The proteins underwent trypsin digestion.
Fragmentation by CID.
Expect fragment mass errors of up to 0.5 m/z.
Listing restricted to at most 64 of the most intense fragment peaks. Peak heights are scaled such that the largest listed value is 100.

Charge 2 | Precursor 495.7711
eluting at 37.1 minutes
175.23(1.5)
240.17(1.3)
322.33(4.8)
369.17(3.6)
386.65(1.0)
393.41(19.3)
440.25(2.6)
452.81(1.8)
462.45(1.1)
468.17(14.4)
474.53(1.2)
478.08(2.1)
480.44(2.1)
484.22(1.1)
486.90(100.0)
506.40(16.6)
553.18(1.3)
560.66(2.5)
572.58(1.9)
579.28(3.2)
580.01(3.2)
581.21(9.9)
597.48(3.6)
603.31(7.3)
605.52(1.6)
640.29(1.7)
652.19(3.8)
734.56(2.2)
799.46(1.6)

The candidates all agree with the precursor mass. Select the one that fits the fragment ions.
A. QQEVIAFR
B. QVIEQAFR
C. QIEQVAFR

Option A.

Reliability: very strong
Identified fragments:
  175.23 y1
  322.33 y2
  393.41 y3
  506.40 y4
  734.56 y6
  369.17 b3-NH3
  486.90 p-H2O 2+